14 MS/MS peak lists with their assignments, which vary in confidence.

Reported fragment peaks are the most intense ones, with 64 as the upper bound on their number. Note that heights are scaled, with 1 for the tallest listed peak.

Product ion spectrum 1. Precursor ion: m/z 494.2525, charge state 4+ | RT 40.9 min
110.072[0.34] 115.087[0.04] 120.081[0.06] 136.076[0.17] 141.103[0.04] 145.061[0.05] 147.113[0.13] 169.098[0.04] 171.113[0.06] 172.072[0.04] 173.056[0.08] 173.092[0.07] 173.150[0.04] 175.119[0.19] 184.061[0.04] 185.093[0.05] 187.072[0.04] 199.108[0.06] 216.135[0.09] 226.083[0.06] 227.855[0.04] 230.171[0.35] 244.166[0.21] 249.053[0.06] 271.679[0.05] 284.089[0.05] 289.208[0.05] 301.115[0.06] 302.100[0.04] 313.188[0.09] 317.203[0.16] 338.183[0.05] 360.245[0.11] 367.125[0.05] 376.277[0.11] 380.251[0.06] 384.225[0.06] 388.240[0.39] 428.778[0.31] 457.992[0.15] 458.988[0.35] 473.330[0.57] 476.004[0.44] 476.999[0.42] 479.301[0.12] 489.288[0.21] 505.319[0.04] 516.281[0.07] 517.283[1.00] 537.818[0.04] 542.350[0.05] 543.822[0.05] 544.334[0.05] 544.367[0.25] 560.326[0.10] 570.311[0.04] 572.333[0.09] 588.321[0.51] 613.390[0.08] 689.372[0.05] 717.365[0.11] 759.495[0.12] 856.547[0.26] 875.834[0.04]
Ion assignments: nothing assigned
Ranked matches: no confident match

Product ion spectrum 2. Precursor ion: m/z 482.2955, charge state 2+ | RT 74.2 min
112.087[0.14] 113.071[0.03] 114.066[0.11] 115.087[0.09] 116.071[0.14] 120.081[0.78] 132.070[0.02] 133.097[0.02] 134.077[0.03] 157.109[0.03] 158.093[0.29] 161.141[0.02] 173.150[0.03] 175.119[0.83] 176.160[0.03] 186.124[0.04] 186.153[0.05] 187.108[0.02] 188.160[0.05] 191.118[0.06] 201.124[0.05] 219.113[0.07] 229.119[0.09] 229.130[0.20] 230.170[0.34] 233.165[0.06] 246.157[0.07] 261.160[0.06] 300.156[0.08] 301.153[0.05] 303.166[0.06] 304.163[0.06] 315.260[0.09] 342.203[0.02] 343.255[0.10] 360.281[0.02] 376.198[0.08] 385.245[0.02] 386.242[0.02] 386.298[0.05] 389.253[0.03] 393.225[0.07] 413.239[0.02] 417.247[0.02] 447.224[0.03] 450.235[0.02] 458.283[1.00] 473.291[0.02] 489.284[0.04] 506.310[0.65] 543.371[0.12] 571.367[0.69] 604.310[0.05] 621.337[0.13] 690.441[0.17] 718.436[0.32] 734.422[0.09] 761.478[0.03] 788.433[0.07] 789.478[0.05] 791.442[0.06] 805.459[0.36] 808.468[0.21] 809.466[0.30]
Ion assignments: nothing assigned
Ranked matches: unknown

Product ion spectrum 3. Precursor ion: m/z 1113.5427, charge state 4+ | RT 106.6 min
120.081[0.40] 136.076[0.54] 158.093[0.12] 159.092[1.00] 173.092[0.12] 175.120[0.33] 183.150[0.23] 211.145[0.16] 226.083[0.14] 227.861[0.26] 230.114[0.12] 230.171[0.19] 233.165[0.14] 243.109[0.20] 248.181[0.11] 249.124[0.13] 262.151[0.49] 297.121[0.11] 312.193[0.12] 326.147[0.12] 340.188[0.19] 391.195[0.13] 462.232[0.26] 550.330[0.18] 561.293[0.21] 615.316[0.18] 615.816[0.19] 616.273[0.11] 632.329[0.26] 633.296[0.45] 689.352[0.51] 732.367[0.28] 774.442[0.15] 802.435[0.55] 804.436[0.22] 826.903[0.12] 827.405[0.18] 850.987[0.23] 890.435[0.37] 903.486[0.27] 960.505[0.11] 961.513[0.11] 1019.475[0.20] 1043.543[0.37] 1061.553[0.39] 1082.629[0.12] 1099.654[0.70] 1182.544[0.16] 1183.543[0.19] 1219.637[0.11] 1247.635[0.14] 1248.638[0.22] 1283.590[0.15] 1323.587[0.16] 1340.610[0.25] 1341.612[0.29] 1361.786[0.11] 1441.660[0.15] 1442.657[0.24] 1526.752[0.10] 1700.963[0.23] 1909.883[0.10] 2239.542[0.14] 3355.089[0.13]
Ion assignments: nothing assigned
Ranked matches: unidentified

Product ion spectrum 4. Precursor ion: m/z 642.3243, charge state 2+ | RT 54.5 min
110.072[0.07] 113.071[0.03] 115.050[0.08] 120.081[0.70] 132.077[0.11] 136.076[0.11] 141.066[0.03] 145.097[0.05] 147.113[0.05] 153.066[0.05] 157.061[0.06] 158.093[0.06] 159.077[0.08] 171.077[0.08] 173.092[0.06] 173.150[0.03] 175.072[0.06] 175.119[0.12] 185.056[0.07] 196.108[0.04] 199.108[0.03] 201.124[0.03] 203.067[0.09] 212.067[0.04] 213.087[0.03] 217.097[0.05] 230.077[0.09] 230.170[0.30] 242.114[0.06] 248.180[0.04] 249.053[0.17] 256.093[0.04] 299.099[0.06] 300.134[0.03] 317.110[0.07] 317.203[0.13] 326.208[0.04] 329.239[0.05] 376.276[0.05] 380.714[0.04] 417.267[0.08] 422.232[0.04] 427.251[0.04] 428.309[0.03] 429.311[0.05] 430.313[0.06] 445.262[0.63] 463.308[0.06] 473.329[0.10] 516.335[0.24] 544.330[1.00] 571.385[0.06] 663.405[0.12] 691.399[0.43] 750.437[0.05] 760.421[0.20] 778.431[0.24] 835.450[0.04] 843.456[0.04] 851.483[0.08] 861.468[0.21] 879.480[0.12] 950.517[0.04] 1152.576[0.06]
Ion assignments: nothing assigned
Ranked matches: not identified

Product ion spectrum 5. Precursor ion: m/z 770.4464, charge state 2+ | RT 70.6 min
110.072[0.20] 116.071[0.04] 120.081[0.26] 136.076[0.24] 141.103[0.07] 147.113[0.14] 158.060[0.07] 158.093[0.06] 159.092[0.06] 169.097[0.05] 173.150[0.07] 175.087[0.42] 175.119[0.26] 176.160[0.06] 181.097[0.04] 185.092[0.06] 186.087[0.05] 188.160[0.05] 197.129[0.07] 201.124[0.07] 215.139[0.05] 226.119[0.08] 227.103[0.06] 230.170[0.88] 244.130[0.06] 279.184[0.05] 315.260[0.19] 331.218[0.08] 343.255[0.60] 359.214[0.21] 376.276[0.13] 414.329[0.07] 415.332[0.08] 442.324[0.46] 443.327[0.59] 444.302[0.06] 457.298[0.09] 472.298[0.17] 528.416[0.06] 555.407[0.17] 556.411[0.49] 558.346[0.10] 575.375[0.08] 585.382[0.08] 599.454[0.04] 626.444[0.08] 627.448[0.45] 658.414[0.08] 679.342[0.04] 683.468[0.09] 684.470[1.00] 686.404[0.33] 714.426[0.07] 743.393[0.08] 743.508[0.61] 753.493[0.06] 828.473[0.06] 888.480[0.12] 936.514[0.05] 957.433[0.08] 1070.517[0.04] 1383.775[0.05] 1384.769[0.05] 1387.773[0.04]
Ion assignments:
* 136.076 = immonium Y
* 230.170 = cleaved tag
* 331.218 = a1
* 359.214 = b1
* 376.276 = y1
* 444.302 = a2
* 472.298 = b2
* 585.382 = b3
* 714.426 = b4
Ranked matches:
- (+229.16)-ELIEGYMVK(+229.16) [90%]

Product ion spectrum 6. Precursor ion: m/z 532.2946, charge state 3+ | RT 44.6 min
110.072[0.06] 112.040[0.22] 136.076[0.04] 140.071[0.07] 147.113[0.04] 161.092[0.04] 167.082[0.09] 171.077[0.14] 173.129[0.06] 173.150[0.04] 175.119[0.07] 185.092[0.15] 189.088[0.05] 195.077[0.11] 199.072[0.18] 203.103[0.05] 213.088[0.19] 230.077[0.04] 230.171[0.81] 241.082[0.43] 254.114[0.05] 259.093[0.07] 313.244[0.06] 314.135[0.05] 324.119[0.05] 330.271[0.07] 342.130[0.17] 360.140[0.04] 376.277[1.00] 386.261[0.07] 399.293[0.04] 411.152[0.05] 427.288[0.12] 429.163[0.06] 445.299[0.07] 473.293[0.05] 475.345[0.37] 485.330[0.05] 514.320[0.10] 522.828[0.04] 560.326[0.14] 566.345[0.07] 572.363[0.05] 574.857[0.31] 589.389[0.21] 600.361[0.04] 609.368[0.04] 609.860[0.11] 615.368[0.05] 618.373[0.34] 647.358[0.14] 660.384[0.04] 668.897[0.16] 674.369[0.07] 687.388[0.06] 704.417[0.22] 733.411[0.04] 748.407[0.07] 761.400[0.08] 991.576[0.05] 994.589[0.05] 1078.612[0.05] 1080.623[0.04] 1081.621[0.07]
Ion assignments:
* 161.092 = internal TS-CO
* 171.077 = internal TS-H2O
* 189.088 = internal TS
* 230.077 = internal DN
* 230.171 = cleaved tag
* 241.082 = b2-H2O
* 259.093 = b2
* 342.130 = b3-H2O
* 360.140 = b3
* 376.277 = y1
* 427.288 = internal SK(+229.16)-H2O
* 429.163 = b4-H2O
* 445.299 = internal SK(+229.16)
* 473.293 = internal K(+229.16)D
* 475.345 = y2
* 522.828 = y5-NH3++
* 560.326 = internal SK(+229.16)D
* 566.345 = y6-NH3++
* 572.363 = y3-NH3
* 574.857 = y6++
* 589.389 = y3
* 609.368 = y7-H2O++
* 609.860 = y7-NH3++
* 618.373 = y7++
* 647.358 = internal SSK(+229.16)D
* 660.384 = y8-NH3++
* 668.897 = y8++
* 674.369 = internal SK(+229.16)DN
* 687.388 = y4-NH3
* 704.417 = y4
Ranked matches:
- (+42.01)-SETSSK(+229.16)DNVK(+229.16) [99%]

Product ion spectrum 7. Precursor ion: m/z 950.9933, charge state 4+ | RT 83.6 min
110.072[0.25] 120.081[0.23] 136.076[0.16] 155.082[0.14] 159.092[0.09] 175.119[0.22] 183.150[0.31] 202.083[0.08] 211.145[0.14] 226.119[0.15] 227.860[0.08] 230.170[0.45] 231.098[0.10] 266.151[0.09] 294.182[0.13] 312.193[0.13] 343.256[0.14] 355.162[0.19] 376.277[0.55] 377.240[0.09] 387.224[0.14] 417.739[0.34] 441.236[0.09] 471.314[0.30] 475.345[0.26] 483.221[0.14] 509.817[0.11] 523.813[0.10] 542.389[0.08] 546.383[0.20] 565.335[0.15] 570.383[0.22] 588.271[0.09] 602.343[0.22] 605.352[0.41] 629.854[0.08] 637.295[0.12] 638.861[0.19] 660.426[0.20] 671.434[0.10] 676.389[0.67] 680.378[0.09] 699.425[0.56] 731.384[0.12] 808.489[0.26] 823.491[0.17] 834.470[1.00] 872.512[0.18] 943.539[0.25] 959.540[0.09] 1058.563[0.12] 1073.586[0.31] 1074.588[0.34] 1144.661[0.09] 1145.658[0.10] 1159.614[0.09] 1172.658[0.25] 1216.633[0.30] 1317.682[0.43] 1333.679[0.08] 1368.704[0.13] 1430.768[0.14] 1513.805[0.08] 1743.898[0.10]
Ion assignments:
* 120.081 = immonium F
* 136.076 = immonium Y
* 202.083 = internal SGG
* 226.119 = internal PGA
* 230.170 = cleaved tag
* 355.162 = internal PGAE
* 376.277 = y1
* 377.240 = b1
* 387.224 = internal ATLT
* 475.345 = y2
* 483.221 = internal PGAEQ
* 546.383 = y3
* 605.352 = b3
* 660.426 = y4
* 676.389 = b4
* 823.491 = y5
* 872.512 = b6
* 959.540 = b7
* 1073.586 = b9
* 1074.588 = b9 M+1
* 1144.661 = a10
* 1145.658 = a10 M+1
* 1172.658 = b10
Ranked matches:
- (+229.16)-FIDAPVSGGVPGAEQATLTFM(+15.99)VGGTEAEYNAVK(+229.16) [90%]

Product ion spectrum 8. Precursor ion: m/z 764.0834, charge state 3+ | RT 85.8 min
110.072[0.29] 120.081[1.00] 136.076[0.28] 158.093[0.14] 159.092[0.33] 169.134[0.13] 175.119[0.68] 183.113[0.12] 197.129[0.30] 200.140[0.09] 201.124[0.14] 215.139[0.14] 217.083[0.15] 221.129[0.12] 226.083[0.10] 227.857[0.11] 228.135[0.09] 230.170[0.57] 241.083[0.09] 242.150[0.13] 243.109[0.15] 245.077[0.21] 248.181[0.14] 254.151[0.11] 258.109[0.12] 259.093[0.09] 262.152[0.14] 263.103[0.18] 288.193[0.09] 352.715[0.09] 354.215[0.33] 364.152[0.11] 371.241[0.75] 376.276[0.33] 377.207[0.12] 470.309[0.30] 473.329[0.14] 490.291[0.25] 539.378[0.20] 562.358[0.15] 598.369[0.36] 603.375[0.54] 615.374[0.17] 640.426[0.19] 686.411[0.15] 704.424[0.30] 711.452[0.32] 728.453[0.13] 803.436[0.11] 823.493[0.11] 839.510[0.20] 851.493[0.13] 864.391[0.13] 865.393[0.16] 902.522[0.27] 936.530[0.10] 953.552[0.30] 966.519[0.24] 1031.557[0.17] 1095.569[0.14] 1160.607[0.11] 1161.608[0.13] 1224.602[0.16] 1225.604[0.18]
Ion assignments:
* 120.081 = immonium F
* 158.093 = y1-NH3
* 169.134 = internal VP-CO
* 175.119 = y1
* 197.129 = internal VP
* 200.140 = internal LN-CO
* 215.139 = internal IT
* 217.083 = internal DE-CO
* 228.135 = internal LN
* 230.170 = cleaved tag
* 241.083 = internal EE-H2O
* 242.150 = internal QL
* 243.109 = internal NQ
* 245.077 = internal DE
* 259.093 = internal EE
* 263.103 = internal FD
* 354.215 = y3-NH3
* 364.152 = internal TFD
* 371.241 = y3
* 377.207 = b1
* 470.309 = y4
* 490.291 = b2
* 539.378 = b3-CH4SO
* 598.369 = y5
* 603.375 = b3
* 640.426 = b4-CH4SO
* 686.411 = b4-H2O
* 704.424 = b4
* 711.452 = y6
* 823.493 = a5
* 839.510 = y7
* 851.493 = b5
* 902.522 = b6-CH4SO
* 936.530 = y8-NH3
* 953.552 = y8
* 966.519 = b6
* 1031.557 = b7-CH4SO
* 1095.569 = b7
* 1160.607 = b8-CH4SO
* 1161.608 = b8-CH4SO M+1
* 1224.602 = b8
* 1225.604 = b8 M+1
Ranked matches:
- (+229.16)-M(+15.99)LITFDEELNQLQVPVR [99%]

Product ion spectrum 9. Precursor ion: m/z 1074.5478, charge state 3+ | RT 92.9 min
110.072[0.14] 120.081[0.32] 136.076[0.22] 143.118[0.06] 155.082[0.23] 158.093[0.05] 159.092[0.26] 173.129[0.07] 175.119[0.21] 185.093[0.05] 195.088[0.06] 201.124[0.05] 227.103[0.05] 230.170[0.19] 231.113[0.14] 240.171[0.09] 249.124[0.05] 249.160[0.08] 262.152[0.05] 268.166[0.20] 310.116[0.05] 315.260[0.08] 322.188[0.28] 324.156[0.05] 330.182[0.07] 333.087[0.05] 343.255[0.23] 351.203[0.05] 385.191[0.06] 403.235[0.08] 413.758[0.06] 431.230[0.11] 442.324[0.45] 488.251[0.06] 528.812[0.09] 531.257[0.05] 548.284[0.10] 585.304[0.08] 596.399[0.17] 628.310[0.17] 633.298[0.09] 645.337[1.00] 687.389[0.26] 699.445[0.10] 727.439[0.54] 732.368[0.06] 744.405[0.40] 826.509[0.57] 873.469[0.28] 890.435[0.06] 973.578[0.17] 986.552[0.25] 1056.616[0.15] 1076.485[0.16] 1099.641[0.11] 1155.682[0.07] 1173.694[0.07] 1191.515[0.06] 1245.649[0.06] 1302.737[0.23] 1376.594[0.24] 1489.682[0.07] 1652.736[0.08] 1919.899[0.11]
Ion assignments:
* 120.081 = immonium F
* 136.076 = immonium Y
* 155.082 = internal PG
* 158.093 = y1-NH3
* 173.129 = internal TV-CO
* 175.119 = y1
* 201.124 = internal TV
* 227.103 = internal EP
* 230.170 = cleaved tag
* 231.113 = internal FT-H2O
* 249.124 = internal FT
* 268.166 = internal PGI
* 315.260 = a1
* 322.188 = y2
* 324.156 = internal PPE
* 333.087 = internal DC(+57.02)G
* 343.255 = b1
* 385.191 = internal VPGM
* 431.230 = internal PGIY
* 442.324 = b2
* 531.257 = y4-NH3
* 548.284 = y4
* 596.399 = b4
* 628.310 = y5-NH3
* 645.337 = y5
* 699.445 = a5
* 727.439 = b5
* 744.405 = y6
* 826.509 = b6
* 973.578 = b7
* 1056.616 = b8-H2O
* 1076.485 = y9
* 1155.682 = b9-H2O
* 1173.694 = b9
* 1191.515 = y10
* 1302.737 = b10
* 1376.594 = y12
* 1489.682 = y13
* 1652.736 = y14
* 1919.899 = y17
Ranked matches:
- (+229.16)-IVPGMVFTVEPGIYIGQDC(+57.02)GDVPPEFR [99%]

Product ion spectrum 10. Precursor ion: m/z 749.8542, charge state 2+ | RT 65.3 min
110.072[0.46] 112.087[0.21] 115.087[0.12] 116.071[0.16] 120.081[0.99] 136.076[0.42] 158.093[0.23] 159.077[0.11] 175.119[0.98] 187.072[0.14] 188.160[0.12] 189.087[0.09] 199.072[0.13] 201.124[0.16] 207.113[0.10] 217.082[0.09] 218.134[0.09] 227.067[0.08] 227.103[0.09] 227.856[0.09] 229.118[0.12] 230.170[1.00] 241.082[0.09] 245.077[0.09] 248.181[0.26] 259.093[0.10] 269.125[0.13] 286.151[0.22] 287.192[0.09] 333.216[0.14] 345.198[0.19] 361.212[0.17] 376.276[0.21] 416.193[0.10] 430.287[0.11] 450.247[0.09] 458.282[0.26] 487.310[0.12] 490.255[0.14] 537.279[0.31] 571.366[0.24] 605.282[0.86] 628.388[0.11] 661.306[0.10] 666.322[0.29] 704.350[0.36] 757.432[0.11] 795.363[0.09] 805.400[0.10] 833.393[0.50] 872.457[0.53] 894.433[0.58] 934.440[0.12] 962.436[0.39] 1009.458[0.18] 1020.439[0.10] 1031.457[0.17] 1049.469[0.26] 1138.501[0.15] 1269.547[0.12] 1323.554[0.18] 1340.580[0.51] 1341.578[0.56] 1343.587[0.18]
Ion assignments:
* 112.087 = immonium R-NH3
* 120.081 = immonium F
* 158.093 = y1-NH3
* 175.119 = y1
* 189.087 = internal ES-CO
* 199.072 = internal ES-H2O
* 201.124 = internal VE-CO
* 217.082 = internal ES
* 227.067 = internal ED-H2O
* 229.118 = internal VE
* 230.170 = cleaved tag
* 241.082 = internal EE-H2O
* 245.077 = internal ED
* 259.093 = internal EE
* 286.151 = y2-NH3
* 333.216 = a1
* 361.212 = b1
* 450.247 = y3
* 490.255 = b2
* 537.279 = y4
* 605.282 = b3
* 666.322 = y5
* 704.350 = b4
* 795.363 = y6
* 805.400 = a5
* 833.393 = b5
* 894.433 = y7
* 934.440 = a6
* 962.436 = b6
* 1009.458 = y8
* 1031.457 = b7-H2O
* 1049.469 = b7
* 1138.501 = y9
Ranked matches:
- (+229.16)-MEDVEESFQR [99%]

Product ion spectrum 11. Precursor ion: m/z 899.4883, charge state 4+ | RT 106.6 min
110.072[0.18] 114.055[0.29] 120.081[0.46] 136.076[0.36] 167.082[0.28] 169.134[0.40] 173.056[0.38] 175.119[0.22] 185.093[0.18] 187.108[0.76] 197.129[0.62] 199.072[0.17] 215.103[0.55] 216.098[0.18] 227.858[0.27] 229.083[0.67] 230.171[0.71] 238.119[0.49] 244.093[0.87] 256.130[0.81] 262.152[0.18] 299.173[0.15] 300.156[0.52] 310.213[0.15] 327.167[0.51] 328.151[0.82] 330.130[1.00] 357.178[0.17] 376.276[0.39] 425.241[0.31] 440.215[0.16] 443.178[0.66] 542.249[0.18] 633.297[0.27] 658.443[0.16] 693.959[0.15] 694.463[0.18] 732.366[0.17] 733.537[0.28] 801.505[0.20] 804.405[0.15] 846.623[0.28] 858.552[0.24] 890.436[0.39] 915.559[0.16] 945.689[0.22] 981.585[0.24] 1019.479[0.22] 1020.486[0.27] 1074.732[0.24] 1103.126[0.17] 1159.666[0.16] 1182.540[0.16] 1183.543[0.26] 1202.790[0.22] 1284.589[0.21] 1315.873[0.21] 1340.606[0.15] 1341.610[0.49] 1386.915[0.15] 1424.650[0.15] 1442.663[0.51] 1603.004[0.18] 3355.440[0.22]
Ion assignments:
* 114.055 = b1
* 229.083 = b2
* 230.171 = cleaved tag
* 238.119 = internal PSA-H2O
* 244.093 = internal DGA
* 256.130 = internal PSA
* 300.156 = a3
* 310.213 = internal PVL
* 327.167 = internal PSAA
* 328.151 = b3
* 330.130 = internal DVD
* 357.178 = internal QEV
* 376.276 = y1
* 425.241 = internal PVLD
* 443.178 = b4
* 542.249 = b5
* 658.443 = y7++
* 693.959 = y8++
* 694.463 = y8++ M+1
* 733.537 = y2
* 801.505 = y10++
* 846.623 = y3
* 915.559 = y12++
* 945.689 = y4
* 1074.732 = y5
* 1202.790 = y6
* 1315.873 = y7
* 1386.915 = y8
Ranked matches:
- (+42.01)-ADVDVDVPSAAPVLDGAMDINTALQEVLK(+229.16)K(+229.16) [99%]

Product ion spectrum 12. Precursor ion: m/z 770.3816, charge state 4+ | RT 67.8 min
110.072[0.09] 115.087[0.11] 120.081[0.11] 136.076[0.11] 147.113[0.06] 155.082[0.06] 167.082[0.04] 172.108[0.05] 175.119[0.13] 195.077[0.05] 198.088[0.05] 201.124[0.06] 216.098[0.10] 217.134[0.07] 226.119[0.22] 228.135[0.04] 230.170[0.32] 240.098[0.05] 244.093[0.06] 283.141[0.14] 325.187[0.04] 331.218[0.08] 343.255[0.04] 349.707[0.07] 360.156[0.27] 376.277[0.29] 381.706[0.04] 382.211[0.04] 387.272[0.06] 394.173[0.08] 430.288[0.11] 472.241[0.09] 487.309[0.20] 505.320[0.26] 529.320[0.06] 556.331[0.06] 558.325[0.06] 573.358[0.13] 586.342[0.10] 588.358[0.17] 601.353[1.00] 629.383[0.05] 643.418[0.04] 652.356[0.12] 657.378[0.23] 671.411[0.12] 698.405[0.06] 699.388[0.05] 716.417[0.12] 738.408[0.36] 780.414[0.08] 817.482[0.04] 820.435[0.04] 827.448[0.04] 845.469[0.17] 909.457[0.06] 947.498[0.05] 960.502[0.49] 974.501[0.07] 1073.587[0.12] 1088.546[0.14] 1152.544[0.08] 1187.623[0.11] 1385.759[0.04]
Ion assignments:
* 120.081 = immonium F
* 155.082 = internal GP
* 198.088 = internal NT-H2O
* 216.098 = internal NT
* 226.119 = internal PQ
* 228.135 = internal LN
* 230.170 = cleaved tag
* 244.093 = internal NE
* 283.141 = internal QGP
* 325.187 = internal PQV
* 331.218 = b1
* 360.156 = internal PFD
* 376.277 = y1
* 381.706 = y4-H2O++
* 382.211 = internal GPQV
* 430.288 = b2
* 487.309 = b3
* 505.320 = y2
* 573.358 = a4
* 588.358 = y3-CH4SO
* 601.353 = b4
* 652.356 = y3
* 698.405 = b5
* 716.417 = y4-CH4SO
* 780.414 = y4
* 817.482 = a6
* 845.469 = b6
* 909.457 = y5
* 960.502 = b7
* 974.501 = y6-CH4SO
* 1073.587 = b8
* 1088.546 = y7-CH4SO
* 1152.544 = y7
* 1187.623 = b9
Ranked matches:
- (+229.16)-TVGNPFDLNTEQGPQVNEEQM(+15.99)EK(+229.16) [99%]

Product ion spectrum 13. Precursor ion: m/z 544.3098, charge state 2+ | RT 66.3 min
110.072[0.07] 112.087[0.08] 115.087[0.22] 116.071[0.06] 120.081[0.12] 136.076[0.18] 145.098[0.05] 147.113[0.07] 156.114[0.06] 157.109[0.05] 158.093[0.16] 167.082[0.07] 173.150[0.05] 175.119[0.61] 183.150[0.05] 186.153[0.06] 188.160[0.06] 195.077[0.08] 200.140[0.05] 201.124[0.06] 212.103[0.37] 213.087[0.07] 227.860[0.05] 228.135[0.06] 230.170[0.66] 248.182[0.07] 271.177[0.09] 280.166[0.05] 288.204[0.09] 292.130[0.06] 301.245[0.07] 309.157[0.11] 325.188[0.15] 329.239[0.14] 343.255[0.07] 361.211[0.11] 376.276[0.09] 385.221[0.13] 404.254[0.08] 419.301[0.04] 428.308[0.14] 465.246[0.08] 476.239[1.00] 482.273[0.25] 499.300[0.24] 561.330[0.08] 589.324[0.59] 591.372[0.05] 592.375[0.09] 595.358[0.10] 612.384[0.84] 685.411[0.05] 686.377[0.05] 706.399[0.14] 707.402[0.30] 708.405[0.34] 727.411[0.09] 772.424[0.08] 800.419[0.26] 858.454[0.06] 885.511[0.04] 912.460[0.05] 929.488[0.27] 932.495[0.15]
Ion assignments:
* 112.087 = immonium R-NH3
* 157.109 = y1-H2O
* 158.093 = y1-NH3
* 175.119 = y1
* 200.140 = internal NL-CO
* 212.103 = internal PN
* 228.135 = internal NL
* 230.170 = cleaved tag
* 271.177 = y2-NH3
* 288.204 = y2
* 325.188 = internal LPN
* 361.211 = b1
* 385.221 = y3-NH3
* 476.239 = b2
* 482.273 = y4-NH3
* 499.300 = y4
* 561.330 = a3
* 589.324 = b3
* 595.358 = y5-NH3
* 612.384 = y5
* 686.377 = b4
* 727.411 = y6
* 772.424 = a5
* 800.419 = b5
Ranked matches:
- (+229.16)-MDLPNLR [99%]

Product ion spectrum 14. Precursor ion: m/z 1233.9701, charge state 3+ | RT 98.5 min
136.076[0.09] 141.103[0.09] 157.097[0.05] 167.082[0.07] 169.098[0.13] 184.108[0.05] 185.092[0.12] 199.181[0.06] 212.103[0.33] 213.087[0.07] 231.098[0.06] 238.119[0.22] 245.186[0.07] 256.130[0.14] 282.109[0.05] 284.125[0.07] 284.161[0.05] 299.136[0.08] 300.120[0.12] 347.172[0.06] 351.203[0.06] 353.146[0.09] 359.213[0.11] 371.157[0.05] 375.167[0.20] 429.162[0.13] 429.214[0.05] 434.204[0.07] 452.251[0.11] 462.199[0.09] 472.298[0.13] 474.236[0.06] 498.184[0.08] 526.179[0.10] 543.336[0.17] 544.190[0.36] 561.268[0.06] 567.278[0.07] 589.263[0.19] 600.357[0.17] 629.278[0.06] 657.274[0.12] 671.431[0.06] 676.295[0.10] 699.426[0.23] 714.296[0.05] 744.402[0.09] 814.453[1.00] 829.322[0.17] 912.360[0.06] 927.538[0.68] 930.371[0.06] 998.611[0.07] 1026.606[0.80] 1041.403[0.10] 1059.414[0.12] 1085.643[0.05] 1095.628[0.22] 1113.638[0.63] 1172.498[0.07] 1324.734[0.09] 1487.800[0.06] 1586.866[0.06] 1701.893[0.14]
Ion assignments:
* 136.076 = immonium Y
* 141.103 = internal PA-CO
* 157.097 = internal GV
* 167.082 = internal SP-H2O
* 169.098 = internal PA
* 184.108 = internal PN-CO
* 185.092 = internal SP
* 212.103 = internal PN
* 213.087 = internal DP
* 231.098 = internal TE
* 238.119 = internal PAS-H2O
* 245.186 = y2
* 256.130 = internal PAS
* 282.109 = internal PSD-H2O
* 284.125 = internal DPA
* 284.161 = internal VSP
* 299.136 = internal SPN
* 300.120 = internal PSD
* 359.213 = b1
* 371.157 = internal DPAS
* 375.167 = internal PNY
* 429.162 = internal PSDE
* 462.199 = internal SPNY
* 472.298 = b2
* 474.236 = internal PNYV
* 543.336 = b3
* 544.190 = internal PSDED
* 589.263 = internal PNYVD
* 600.357 = b4
* 657.274 = internal PSDEDL
* 671.431 = a5
* 699.426 = b5
* 814.453 = b6
* 927.538 = b7
* 998.611 = a8
* 1026.606 = b8
* 1085.643 = a9
* 1095.628 = b9-H2O
* 1113.638 = b9
* 1324.734 = b11
* 1487.800 = b12
* 1586.866 = b13
* 1701.893 = b14
Ranked matches:
- (+229.16)-ELAGVDLVSPNYVDPASITLPSDEDLGDTEIII [90%]

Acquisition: Source species: Drosophila melanogaster. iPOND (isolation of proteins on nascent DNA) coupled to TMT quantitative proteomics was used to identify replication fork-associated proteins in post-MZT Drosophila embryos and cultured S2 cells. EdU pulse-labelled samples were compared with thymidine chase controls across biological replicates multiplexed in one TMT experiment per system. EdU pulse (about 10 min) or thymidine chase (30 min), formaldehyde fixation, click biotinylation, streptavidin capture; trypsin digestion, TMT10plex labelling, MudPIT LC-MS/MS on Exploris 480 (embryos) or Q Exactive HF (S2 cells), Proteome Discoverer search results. Sample conditions: extract: iPOND streptavidin pull-down of EdU-labelled nascent chromatin; multiplexed conditions: EdU pulse and thymidine chase replicates. Digest: trypsin. Fragmentation method: HCD.